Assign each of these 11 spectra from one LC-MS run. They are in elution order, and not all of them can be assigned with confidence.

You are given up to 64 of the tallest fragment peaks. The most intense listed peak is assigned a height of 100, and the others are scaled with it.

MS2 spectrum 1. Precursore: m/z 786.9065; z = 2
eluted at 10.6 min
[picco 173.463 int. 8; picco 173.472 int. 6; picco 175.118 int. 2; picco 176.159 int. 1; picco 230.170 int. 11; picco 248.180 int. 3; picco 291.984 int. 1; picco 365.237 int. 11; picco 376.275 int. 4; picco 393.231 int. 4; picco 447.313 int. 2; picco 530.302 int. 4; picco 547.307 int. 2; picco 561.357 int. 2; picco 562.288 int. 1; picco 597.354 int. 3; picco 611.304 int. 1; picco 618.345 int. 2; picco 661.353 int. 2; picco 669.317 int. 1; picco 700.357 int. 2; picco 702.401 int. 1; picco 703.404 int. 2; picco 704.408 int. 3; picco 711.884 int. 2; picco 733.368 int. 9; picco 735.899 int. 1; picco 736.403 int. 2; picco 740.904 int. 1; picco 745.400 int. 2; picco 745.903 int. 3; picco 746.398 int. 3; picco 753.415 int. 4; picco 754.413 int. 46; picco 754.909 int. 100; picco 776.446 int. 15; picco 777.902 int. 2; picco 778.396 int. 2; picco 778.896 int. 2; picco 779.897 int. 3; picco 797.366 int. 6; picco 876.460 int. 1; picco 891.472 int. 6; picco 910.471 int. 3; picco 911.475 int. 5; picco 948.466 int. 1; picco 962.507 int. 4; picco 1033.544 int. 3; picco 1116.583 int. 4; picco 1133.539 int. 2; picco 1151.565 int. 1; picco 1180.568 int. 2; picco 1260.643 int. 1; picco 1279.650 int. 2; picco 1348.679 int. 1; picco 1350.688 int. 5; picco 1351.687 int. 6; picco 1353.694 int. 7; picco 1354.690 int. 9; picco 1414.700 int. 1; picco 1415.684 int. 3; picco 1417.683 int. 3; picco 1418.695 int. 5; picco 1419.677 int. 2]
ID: (tmt)-YM(ox)AAN(deam)SQNAK(tmt), 99%
Precursor error: -2.2 ppm | Cleavages seen: 8 of 9 | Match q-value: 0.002
Assigned peaks:
230.170	whole tag
365.237	a(1)+
376.275	y(1)+
393.231	b(1)+
447.313	y(2)+
547.307	b(3)-CH4SO+
561.357	y(3)+
611.304	b(3)+
618.345	b(4)-CH4SO+
733.368	b(5)-CH4SO+
754.909	precursor-CH4SO++
776.446	y(5)+
777.902	precursor-H2O++
778.396	precursor-NH3++
778.896	precursor-NH3++ isotope
797.366	b(5)+
891.472	y(6)+
948.466	b(7)-CH4SO+
962.507	y(7)+
1033.544	y(8)+
1116.583	y(9)-CH4SO+
1133.539	b(9)-CH4SO+
1180.568	y(9)+

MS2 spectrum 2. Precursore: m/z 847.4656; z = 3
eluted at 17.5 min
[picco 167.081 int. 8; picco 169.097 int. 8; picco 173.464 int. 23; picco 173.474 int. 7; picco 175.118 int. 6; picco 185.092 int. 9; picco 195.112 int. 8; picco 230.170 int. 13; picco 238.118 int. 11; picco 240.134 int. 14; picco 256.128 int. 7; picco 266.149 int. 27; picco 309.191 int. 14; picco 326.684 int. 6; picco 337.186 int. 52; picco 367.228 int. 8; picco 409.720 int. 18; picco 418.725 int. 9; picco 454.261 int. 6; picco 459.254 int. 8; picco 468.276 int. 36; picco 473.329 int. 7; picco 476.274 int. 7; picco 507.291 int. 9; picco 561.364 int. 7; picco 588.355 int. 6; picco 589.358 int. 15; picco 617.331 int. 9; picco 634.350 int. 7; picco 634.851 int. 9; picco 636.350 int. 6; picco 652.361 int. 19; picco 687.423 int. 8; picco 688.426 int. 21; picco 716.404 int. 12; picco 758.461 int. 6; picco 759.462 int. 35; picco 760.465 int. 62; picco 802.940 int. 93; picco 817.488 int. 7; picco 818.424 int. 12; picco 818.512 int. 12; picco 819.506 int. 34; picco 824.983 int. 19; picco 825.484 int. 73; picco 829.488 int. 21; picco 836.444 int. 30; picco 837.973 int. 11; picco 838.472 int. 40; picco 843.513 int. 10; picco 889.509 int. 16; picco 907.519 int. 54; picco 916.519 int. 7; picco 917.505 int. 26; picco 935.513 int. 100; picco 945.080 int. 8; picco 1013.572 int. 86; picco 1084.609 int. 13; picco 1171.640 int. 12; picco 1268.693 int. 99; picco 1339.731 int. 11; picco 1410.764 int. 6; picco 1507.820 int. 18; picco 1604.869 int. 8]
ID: (tmt)-HTPSPSVPPAAPSAPSIVINQSR as its M+1 isotope, 99%
Cleavages seen: 17 of 22 | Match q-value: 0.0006
Assigned peaks:
167.081	int PS-H2O
169.097	int PA
175.118	y(1)+
185.092	int PS
195.112	int PP
230.170	whole tag
238.118	int APS-H2O
240.134	int PAA
256.128	int APS
266.149	int PPA
326.684	b(4)++
337.186	int PPAA
367.228	b(1)+
409.720	b(6)-H2O++
418.725	b(6)++
459.254	b(7)-H2O++
468.276	b(2)+
507.291	y(9)++
617.331	y(5)+
634.350	b(4)-H2O+
634.851	y(12)++
636.350	b(11)++
652.361	b(4)+
716.404	y(6)+
802.940	y(16)++
829.488	y(7)+
836.444	b(6)+
907.519	a(7)+
916.519	y(8)+
917.505	b(7)-H2O+
935.513	b(7)+
1013.572	y(9)+
1084.609	y(10)+
1171.640	y(11)+
1268.693	y(12)+
1339.731	y(13)+
1410.764	y(14)+
1507.820	y(15)+
1604.869	y(16)+

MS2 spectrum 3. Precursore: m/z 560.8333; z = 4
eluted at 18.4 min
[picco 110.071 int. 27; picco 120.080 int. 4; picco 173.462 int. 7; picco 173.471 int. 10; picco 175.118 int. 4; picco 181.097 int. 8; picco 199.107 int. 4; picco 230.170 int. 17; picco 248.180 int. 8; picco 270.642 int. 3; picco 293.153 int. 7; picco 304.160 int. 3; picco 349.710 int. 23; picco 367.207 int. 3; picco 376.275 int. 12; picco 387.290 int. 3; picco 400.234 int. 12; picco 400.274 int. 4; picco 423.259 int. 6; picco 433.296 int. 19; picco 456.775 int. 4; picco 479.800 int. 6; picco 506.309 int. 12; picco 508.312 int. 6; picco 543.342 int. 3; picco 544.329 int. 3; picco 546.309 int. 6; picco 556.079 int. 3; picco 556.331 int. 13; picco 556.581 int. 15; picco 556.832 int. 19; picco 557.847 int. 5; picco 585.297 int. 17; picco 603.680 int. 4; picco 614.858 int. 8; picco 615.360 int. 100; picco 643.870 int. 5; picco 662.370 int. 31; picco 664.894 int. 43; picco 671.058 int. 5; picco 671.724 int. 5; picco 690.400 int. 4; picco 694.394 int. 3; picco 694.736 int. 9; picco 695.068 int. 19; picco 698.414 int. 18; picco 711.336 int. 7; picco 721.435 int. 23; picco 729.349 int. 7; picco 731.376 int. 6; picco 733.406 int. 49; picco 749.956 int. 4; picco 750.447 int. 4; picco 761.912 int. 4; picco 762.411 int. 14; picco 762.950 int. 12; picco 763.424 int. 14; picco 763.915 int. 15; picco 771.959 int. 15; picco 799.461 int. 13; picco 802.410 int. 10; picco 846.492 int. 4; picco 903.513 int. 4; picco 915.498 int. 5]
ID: no confident match

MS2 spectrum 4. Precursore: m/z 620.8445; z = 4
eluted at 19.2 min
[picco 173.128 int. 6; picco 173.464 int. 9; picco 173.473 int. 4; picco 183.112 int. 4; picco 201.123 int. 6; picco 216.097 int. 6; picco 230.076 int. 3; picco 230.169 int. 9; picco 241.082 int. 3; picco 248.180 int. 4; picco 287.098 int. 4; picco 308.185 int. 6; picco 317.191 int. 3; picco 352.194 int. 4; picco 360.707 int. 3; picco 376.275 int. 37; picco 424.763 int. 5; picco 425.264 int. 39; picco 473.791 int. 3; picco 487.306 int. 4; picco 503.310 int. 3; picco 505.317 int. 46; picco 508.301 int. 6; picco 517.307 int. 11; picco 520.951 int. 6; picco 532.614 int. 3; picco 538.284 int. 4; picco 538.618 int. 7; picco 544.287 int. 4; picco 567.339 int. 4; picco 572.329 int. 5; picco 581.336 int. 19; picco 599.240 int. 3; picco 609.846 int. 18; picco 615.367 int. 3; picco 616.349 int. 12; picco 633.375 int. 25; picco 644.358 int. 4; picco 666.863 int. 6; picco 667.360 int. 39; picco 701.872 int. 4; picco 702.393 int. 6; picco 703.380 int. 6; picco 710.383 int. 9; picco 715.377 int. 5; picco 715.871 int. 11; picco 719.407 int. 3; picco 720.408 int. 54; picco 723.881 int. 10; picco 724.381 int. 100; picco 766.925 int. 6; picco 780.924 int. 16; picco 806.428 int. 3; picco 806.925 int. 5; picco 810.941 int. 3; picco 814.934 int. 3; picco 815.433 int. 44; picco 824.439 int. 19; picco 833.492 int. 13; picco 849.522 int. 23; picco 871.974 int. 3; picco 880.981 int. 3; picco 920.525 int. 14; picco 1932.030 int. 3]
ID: (tmt)-K(tmt)FDPSQGN(deam)NISLSQEK(tmt), 75%; or (tmt)-K(tmt)FDPSQGNN(deam)ISLSQEK(tmt), 10%; or other, 15%
Assigned peaks for the leading candidate:
173.128	int IS-CO
183.112	int IS-H2O
201.123	int IS
216.097	int SQ
230.076	int N(deam)N
230.169	whole tag
287.098	int GN(deam)N
308.185	y(3)-H2O++
317.191	y(3)++
352.194	y(4)-NH3++
360.707	y(4)++
376.275	y(1)+
425.264	b(3)++
473.791	b(4)++
487.306	y(2)-H2O+
505.317	y(2)+
508.301	b(5)-H2O++
517.307	b(5)++
572.329	b(6)-H2O++
581.336	b(6)++
599.240	int PSQGN(deam)N
609.846	b(7)++
615.367	y(3)-H2O+
633.375	y(3)+
667.360	b(8)++
702.393	y(4)-H2O+
703.380	y(4)-NH3+
715.377	b(9)-H2O++
715.871	b(9)-NH3++
720.408	y(4)+
724.381	b(9)++
780.924	b(10)++
815.433	b(11)-H2O++
824.439	b(11)++
833.492	y(5)+
849.522	b(3)+
871.974	b(12)-H2O++
880.981	b(12)++
920.525	y(6)+

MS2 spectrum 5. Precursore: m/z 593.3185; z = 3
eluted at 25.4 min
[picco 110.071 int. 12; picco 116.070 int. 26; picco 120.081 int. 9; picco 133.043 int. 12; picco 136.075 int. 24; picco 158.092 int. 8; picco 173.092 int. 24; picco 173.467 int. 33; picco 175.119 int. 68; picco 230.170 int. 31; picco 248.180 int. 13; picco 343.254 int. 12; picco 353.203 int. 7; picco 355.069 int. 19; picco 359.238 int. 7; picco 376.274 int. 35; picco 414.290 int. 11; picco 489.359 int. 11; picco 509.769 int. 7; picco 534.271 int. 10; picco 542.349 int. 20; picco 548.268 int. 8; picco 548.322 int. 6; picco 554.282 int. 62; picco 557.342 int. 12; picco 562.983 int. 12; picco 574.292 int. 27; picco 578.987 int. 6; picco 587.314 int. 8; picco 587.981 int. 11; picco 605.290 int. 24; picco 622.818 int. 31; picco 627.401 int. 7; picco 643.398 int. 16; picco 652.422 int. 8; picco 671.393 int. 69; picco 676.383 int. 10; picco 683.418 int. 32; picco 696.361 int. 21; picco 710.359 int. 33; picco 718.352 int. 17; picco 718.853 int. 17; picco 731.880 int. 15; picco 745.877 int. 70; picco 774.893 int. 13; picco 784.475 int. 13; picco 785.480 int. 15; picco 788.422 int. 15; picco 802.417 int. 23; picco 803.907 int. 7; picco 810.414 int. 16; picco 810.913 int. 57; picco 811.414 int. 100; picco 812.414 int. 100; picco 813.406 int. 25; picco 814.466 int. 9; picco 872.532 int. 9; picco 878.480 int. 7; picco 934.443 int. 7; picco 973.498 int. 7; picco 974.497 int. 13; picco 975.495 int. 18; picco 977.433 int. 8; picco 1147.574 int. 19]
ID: (tmt)-LAQEIC(cam)EGGPIAIR + a sodium ion in place of a proton (+21.982 Da) (site open), 90%
Assigned peaks:
133.043	immonium C(cam)
158.092	y(1)-NH3+
175.119	y(1)+
230.170	whole tag
343.254	b(1)+
359.238	y(3)+
414.290	b(2)+
542.349	b(3)+
554.282	y(10)++
587.314	precursor-H2O+++
643.398	a(4)+
671.393	b(4)+
683.418	y(7)+
718.352	y(13)++
718.853	y(13)++ isotope
784.475	b(5)+

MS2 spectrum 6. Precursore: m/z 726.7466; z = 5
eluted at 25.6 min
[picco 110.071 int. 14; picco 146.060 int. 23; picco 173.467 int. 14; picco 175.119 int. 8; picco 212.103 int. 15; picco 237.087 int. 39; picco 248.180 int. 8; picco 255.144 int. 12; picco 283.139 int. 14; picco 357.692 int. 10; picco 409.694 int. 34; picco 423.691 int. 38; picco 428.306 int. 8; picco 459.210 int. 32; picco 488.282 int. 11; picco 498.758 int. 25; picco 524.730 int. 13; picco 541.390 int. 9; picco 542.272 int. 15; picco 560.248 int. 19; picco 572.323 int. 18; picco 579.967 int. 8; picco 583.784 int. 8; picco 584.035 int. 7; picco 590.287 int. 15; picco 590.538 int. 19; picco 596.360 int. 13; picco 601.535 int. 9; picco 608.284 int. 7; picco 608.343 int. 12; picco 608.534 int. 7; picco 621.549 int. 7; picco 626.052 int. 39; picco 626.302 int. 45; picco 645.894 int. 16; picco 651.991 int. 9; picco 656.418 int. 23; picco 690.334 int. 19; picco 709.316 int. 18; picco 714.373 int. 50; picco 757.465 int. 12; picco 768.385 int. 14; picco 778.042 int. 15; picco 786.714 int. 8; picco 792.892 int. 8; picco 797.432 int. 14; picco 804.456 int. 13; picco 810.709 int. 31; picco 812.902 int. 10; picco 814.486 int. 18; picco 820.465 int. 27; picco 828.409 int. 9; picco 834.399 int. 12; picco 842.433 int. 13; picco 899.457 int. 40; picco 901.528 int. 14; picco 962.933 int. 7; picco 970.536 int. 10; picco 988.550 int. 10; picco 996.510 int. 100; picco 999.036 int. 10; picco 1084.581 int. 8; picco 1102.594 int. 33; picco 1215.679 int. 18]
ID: (tmt)-DFC(cam)GHAMALYLTDDYM(ox)DVPGGAPEAIERLR as its M+1 isotope, 55%; or other, 45%
Assigned peaks:
110.071	immonium H
175.119	y(1)+
423.691	b(5)++
459.210	b(6)++
524.730	b(7)++
560.248	b(8)++
709.316	b(4)+
757.465	y(6)+

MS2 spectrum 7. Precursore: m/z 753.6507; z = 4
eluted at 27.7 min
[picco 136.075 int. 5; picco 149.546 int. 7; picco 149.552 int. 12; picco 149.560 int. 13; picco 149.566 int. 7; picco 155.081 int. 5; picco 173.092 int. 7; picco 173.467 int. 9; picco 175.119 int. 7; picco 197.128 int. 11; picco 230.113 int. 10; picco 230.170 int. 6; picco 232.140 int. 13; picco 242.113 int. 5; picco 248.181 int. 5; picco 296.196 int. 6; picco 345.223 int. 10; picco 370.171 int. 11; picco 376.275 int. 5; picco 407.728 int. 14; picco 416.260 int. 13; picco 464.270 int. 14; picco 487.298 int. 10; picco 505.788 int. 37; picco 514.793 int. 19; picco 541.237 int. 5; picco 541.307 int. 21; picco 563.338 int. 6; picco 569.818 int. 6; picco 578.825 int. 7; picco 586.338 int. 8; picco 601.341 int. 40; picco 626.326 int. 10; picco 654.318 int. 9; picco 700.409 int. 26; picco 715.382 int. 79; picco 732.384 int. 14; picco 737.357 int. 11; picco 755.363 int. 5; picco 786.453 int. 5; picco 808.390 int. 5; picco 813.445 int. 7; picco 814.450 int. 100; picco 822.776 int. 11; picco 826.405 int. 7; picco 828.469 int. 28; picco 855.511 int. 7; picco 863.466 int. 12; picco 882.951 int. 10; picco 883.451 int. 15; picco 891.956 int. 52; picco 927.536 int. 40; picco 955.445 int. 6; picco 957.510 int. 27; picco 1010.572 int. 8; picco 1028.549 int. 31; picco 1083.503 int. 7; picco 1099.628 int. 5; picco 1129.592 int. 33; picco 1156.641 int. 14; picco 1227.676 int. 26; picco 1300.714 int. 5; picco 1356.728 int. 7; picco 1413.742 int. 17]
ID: (tmt)-ELGGEVLTAGAPGSQGGGLTAEQVNAALGR as its M+2 isotope, 99%
Cleavages seen: 20 of 29 | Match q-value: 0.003
Assigned peaks:
155.081	int PG
173.092	int TA
175.119	y(1)+
230.113	int TAG
230.170	whole tag
232.140	y(2)+
242.113	int PGS
345.223	y(3)+
370.171	int PGSQ
416.260	y(4)+
487.298	y(5)+
586.338	b(4)+
601.341	y(6)+
700.409	y(7)+
715.382	b(5)+
786.453	a(6)+
814.450	b(6)+
828.469	y(8)+
882.951	y(19)-H2O++
883.451	y(19)-NH3++
891.956	y(19)++
927.536	b(7)+
957.510	y(9)+
1010.572	b(8)-H2O+
1028.549	y(10)+
1099.628	b(9)+
1129.592	y(11)+
1156.641	b(10)+
1227.676	b(11)+
1356.728	y(14)+
1413.742	y(15)+

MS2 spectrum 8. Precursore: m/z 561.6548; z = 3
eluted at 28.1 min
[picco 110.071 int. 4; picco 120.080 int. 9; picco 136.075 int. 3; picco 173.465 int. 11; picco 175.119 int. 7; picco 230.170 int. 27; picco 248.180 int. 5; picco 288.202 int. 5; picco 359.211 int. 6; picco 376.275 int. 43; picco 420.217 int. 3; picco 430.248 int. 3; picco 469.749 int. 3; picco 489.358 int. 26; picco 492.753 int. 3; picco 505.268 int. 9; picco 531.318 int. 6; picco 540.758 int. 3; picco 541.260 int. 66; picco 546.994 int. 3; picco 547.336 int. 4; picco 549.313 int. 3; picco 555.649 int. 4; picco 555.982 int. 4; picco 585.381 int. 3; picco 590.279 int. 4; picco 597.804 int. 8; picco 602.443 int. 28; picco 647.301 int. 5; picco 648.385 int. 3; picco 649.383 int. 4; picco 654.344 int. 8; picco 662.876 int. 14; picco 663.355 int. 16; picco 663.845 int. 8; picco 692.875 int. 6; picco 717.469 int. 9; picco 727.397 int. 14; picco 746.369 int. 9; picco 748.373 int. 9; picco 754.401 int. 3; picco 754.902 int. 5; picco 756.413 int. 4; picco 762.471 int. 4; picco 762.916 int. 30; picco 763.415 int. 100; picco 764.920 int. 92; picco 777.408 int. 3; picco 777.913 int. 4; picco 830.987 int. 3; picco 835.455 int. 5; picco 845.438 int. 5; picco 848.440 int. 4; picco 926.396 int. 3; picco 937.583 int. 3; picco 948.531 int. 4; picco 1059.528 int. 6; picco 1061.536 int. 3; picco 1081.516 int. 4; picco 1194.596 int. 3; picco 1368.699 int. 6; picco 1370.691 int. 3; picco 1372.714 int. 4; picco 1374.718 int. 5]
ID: (tmt)-EAC(cam)GVVVDLIK(tmt), carrying a sodium ion in place of a proton (+21.982 Da) at an undetermined site, 90%
Assigned peaks:
230.170	whole tag
359.211	b(1)+
376.275	y(1)+
430.248	b(2)+
489.358	y(2)+
555.649	precursor-H2O+++
555.982	precursor-NH3+++
590.279	b(3)+
602.443	y(3)+
647.301	b(4)+
662.876	y(10)++
746.369	b(5)+
845.438	b(6)+
937.583	y(6)+
1081.516	b(8)+
1194.596	b(9)+

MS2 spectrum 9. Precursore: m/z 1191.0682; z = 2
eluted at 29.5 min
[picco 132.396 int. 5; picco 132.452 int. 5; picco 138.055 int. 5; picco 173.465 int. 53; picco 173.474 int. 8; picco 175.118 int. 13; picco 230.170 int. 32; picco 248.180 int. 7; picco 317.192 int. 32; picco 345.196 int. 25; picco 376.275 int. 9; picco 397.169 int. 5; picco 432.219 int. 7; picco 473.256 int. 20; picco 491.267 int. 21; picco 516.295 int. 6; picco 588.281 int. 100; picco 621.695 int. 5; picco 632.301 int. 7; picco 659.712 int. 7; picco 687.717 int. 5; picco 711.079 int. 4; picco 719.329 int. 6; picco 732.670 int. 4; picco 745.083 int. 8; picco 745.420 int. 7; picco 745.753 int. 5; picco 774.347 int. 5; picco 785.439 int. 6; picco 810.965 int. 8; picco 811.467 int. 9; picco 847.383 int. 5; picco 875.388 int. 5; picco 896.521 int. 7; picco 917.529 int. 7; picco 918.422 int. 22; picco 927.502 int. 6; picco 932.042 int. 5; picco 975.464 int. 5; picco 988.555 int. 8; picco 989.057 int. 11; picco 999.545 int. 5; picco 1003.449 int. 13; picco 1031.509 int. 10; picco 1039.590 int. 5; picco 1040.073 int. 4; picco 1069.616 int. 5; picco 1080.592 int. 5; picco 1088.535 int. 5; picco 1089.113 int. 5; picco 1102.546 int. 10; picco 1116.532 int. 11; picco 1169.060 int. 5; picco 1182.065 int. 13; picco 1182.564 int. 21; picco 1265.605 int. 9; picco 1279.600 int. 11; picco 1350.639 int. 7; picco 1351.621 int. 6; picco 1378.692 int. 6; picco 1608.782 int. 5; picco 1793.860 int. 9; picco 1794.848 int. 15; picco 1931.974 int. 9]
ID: (tmt)-DQN(deam)GETQIYAIAQSAEDAAR, 99%
Precursor error: -5.3 ppm | Cleavages seen: 16 of 19 | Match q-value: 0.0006
Assigned peaks:
175.118	y(1)+
230.170	whole tag
317.192	y(3)+
345.196	b(1)+
432.219	y(4)+
473.256	b(2)+
588.281	b(3)+
632.301	y(6)+
719.329	y(7)+
774.347	b(5)+
847.383	y(8)+
875.388	b(6)+
918.422	y(9)+
1003.449	b(7)+
1031.509	y(10)+
1088.535	a(8)+
1102.546	y(11)+
1116.532	b(8)+
1182.065	precursor-H2O++
1182.564	precursor-NH3++
1265.605	y(12)+
1279.600	b(9)+
1350.639	b(10)+
1378.692	y(13)+
1793.860	y(17)+
1794.848	y(17)+ isotope

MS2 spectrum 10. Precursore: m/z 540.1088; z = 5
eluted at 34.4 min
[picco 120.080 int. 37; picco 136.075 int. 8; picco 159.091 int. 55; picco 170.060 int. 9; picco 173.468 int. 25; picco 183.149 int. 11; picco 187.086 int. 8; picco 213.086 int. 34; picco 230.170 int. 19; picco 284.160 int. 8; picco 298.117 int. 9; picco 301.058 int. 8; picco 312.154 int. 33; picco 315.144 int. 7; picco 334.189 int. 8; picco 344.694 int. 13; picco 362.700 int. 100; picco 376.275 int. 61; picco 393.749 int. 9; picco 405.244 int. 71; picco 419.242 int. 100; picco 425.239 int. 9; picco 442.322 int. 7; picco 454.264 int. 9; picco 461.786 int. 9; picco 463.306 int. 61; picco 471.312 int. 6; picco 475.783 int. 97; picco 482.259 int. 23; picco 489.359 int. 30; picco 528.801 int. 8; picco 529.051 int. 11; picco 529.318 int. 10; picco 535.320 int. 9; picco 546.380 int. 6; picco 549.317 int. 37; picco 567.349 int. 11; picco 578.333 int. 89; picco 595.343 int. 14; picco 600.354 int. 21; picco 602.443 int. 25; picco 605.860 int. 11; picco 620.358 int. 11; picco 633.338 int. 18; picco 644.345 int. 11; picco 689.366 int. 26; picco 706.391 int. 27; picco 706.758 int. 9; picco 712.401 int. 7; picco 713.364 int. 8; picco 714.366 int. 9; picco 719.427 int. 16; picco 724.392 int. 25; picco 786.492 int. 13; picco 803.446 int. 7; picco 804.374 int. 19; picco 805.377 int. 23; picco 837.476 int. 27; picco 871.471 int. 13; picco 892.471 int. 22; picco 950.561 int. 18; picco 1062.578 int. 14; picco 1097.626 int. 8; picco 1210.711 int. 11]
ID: (tmt)-AHTGAGILFLPDVIGIWQN(deam)SK(tmt), 99%
Precursor error: -1.0 ppm | Cleavages seen: 12 of 20 | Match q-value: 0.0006
Assigned peaks:
120.080	immonium F
159.091	immonium W
213.086	int PD
230.170	whole tag
312.154	int PDV
315.144	int WQ
334.189	b(5)++
344.694	y(4)-H2O++
362.700	b(6)++
376.275	y(1)+
419.242	b(7)++
425.239	int LPDV
463.306	y(2)+
475.783	b(8)++
482.259	int PDVIG
549.317	b(9)++
578.333	y(3)+
595.343	int PDVIGI
605.860	b(10)++
689.366	y(4)-NH3+
706.391	y(4)+
724.392	b(6)+
837.476	b(7)+
892.471	y(5)+
950.561	b(8)+
1062.578	y(7)+
1097.626	b(9)+
1210.711	b(10)+

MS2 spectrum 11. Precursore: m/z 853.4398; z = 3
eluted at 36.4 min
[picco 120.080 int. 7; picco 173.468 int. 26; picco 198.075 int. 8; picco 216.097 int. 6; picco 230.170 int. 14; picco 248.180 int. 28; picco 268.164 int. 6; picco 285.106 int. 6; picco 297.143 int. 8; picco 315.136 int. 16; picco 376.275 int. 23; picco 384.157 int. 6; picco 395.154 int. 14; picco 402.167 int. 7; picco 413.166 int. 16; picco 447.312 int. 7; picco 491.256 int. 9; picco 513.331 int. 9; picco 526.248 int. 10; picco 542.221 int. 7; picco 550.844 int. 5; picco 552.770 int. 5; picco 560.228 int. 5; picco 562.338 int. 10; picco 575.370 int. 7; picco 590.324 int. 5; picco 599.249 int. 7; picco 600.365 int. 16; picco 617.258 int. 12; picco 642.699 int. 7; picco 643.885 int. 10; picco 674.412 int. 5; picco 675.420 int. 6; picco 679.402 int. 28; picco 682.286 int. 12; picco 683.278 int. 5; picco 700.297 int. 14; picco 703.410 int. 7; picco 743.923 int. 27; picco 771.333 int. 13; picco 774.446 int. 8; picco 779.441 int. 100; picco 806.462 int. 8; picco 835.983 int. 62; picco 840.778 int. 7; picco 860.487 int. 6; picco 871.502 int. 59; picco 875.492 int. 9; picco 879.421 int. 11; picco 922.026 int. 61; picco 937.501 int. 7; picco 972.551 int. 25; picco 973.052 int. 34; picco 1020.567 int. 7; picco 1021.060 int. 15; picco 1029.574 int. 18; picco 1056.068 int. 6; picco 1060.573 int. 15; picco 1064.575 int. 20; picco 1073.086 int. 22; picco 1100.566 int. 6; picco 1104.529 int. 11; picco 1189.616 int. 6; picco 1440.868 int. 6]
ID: (tmt)-MADAFGGPAGLLQYMMIE(cam)K(tmt), 40%; or other, 60%
Assigned peaks:
120.080	immonium F
230.170	whole tag
376.275	y(1)+
562.338	y(2)+
675.420	y(3)+
806.462	y(4)+
879.421	b(7)+
937.501	y(5)+
1100.566	y(6)+
1104.529	b(10)+

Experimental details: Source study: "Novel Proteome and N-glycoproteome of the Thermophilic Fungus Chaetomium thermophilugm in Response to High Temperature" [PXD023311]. Source organism: Thermochaetoides thermophila. The sample: strain: CGMCC 3.17990; material: mycelium; medium: CCM medium; time: 3 days growth; temperature: 30, 50 and 55 °C mixed in one TMT set; fraction: 1. Enzyme used for proteolysis: trypsin. Setup: Q Exactive Plus, HCD.